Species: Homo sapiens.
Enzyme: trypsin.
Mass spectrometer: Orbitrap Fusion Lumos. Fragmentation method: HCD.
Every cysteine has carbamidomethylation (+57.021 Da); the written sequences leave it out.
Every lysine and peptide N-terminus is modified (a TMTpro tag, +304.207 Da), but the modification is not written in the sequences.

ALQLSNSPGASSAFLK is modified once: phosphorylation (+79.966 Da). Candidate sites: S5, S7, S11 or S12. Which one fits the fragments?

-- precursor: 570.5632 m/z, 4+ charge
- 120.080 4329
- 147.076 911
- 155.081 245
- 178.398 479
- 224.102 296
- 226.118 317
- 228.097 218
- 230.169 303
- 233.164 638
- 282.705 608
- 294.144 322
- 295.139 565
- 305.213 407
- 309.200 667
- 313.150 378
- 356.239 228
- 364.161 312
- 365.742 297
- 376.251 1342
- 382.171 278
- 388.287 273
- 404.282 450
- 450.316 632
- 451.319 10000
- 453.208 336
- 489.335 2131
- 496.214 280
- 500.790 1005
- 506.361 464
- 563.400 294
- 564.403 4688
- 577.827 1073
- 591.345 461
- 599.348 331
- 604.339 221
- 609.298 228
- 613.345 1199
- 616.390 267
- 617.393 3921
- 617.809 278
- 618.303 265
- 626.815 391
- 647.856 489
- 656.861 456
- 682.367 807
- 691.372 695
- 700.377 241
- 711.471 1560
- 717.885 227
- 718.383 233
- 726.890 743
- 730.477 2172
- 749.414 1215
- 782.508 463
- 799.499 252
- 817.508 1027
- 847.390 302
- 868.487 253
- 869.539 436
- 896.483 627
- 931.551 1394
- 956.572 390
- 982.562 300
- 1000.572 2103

A modification at S7 accounts for b5 at 817.508 and b6 at 931.551, whereas one at S5 does not. When tested against y9²⁺ at 591.345 and y6 at 956.572, the placement at S7 holds and the placement at S11 does not. Modification at S7 explains y9²⁺ at 591.345, y5 at 869.539 and y6 at 956.572; modification at S12 does not. The modification sits at S7, so the peptide is ALQLSNS[Phospho]PGASSAFLK.

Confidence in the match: secure, 99%
Matched peaks:
- y1, 451.32
- y2, 564.40
- imm(F), 120.08
- b3, 617.39
- b4, 730.48
- b2, 489.34
- b7-H3PO4, 1000.57
- y3, 711.47
- b6, 931.55
- b1, 376.25
- b5, 817.51
- y2²⁺, 282.71
- y4, 782.51
- y9²⁺, 591.35
- y5, 869.54
- whole tag, 305.21
- y6, 956.57
- int(PGAS), 313.15
- int(PGA), 226.12
- b5-H2O, 799.50
- int(PG), 155.08
- y3²⁺, 356.24